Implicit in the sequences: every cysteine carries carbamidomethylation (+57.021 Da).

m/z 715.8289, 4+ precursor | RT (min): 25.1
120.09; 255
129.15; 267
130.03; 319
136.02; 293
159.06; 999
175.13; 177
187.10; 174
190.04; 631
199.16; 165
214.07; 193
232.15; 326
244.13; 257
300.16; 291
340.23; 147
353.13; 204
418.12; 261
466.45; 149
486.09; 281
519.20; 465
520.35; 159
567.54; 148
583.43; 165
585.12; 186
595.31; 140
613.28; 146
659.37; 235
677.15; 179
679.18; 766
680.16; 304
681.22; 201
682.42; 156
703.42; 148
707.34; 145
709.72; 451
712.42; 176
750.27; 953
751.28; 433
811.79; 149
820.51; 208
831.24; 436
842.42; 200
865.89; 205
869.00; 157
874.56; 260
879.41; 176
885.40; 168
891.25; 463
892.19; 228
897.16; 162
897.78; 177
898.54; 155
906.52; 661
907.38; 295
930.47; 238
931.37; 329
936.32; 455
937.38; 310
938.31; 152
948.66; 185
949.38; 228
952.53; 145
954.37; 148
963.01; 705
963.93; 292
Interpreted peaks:
m/z 175.13: y1 +R
m/z 232.15: y2 +G
m/z 418.12: y3 +W
m/z 519.20: y4 +T
m/z 679.18: y5 +C
m/z 340.23: y5 2+
m/z 750.27: y6 +A
m/z 936.32: y7 +W
m/z 891.25: y22 3+
m/z 190.04: b1 +[Acetyl]-M[Oxidation]
m/z 906.52: b15 2+
m/z 963.01: b16 2+ +L
m/z 214.07: y2-H2O
m/z 842.42: b14 2+ or y14-H2O 2+
m/z 120.09: imm. F
m/z 159.06: imm. W
m/z 520.35: y4 iso1
m/z 680.16: y5 iso1
m/z 751.28: y6 iso1
m/z 937.38: y7 iso1
First choice: [Acetyl]-M[Oxidation]FSVLHKEENAHDSQLWACTWGR [secure]
Calculated monoisotopic mass: 2859.2857 Da | Matched intensity: 49% | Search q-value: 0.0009 | Protein's organism: Drosophila melanogaster | Observed mass: 2859.286 Da

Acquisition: Species in the dataset: Drosophila melanogaster and Homo sapiens. Sample conditions: strain: S2. Proteins were proteolysed with trypsin. The spectra were recorded on Orbitrap Fusion. Expect fragment mass errors of up to 0.5 m/z.